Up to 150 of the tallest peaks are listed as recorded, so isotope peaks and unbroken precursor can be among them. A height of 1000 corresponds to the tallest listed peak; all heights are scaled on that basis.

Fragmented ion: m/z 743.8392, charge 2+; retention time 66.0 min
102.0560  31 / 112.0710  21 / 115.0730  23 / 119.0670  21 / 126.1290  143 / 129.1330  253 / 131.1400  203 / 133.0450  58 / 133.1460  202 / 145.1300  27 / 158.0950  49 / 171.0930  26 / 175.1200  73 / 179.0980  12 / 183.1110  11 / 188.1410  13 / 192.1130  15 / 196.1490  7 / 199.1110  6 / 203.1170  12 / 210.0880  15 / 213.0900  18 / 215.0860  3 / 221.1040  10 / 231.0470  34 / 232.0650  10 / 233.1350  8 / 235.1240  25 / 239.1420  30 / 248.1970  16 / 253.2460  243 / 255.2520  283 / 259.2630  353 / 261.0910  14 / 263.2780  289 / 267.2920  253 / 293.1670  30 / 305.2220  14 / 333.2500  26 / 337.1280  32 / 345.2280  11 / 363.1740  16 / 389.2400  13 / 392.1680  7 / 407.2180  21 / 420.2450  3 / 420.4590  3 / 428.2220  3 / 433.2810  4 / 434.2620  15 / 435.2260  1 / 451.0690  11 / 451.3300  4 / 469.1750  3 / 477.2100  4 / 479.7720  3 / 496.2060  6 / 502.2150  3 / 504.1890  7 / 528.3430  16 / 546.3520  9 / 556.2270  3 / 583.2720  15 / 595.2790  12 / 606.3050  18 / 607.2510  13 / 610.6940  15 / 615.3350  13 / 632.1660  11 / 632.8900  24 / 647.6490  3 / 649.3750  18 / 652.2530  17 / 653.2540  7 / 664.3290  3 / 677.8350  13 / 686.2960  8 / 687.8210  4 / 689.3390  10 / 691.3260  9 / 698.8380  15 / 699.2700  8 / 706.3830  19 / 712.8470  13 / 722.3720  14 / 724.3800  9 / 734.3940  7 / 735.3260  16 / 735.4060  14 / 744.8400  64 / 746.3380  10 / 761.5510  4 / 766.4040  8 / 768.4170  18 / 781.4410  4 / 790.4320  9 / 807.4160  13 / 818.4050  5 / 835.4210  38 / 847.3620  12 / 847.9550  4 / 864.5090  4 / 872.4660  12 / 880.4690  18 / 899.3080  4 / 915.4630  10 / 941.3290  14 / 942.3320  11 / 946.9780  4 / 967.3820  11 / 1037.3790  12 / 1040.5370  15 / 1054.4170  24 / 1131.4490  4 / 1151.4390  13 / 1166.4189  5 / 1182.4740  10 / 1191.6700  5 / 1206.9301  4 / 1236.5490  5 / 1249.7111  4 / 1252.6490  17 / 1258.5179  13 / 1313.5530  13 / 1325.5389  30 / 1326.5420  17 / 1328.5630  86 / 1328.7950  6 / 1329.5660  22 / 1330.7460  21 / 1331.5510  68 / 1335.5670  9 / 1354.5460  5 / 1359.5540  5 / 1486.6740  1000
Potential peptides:
1. [TMTpro]-QLC[Carbamidomethyl]EMEGC[Carbamidomethyl]R | very likely
Modified residues: a TMTpro tag on the N-terminus, carbamidomethylation on C3 and carbamidomethylation on C8
Calculated monoisotopic mass: 1485.6699 Da
Precursor error: -4.1 ppm
Matched intensity: 42%
Residues the ladder does not order: M5-E6, G7-C8
Ions assigned: 175.1200 -> y1, 392.1680 -> y3, 652.2530 -> y5, 941.3290 -> y7, 1054.4170 -> y8, 433.2810 -> b1, 546.3520 -> b2, 706.3830 -> b3, 835.4210 -> b4, 158.0950 -> y1-17, 504.1890 -> y4-17, 1037.3790 -> y8-17, 528.3430 -> b2-18, 818.4050 -> b4-17, 735.3260 -> precursor-17^2, 1486.6740 -> precursor, 102.0560 -> immonium E, 126.1290 -> reporter ion, 129.1330 -> reporter ion, 131.1400 -> reporter ion, 133.1460 -> reporter ion, 653.2540 -> y5 iso1, 942.3320 -> y7 iso1

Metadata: The sample originates from Cricetulus griseus. Recorded for this sample: run type: fraction series; strain: CHO-K1 GS; material: cells; extract: tryptic peptides, high pH reversed-phase fraction; fraction: fraction 1. Cleaved with trypsin. Instrument = timsTOF Pro.